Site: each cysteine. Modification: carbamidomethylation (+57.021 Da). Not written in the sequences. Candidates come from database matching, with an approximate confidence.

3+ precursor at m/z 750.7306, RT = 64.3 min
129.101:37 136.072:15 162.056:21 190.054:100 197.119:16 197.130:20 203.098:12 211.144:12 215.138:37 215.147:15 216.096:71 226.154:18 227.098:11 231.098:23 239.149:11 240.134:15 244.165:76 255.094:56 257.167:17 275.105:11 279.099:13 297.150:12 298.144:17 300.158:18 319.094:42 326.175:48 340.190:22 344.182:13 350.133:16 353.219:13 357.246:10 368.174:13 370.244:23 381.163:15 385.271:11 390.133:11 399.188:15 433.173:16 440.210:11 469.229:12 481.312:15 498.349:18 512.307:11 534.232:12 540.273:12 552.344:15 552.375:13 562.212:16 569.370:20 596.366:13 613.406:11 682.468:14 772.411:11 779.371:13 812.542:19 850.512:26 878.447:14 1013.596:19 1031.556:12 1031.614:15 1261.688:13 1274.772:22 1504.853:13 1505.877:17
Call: (ac)-M(ox)EITNVTEYDAIAKQKLPK
Estimated confidence: 90%
Close rivals: none close
Mods: acetylation on the N-terminus and oxidation on M1; Elemental formula: C99H164N24O33S; Calculated monoisotopic mass: 2249.1613 Da; Backbone bonds with an ion: 8 of 18; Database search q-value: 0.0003; Precursor neutral mass: 2249.170 Da; Order not fixed by the main ion series: I3-V6, T7-E8, Y9-I12, A13-K14, Q15-K16, P18-K19
Fragment ions:
162.056 a1
190.054 b1
226.154 y2-18
244.165 y2
300.158 internal DAI
319.094 b2
326.175 internal EIT-18
344.182 internal EIT
350.133 internal YDA
357.246 y3
370.244 internal QKL
469.229 b4-64
596.366 y5-17
613.406 y5
812.542 y7
1274.772 y11
1504.853 y13

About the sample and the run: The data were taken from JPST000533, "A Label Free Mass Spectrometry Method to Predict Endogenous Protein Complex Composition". The origin of the sample is Arabidopsis thaliana. Peptides were produced with trypsin as the protease.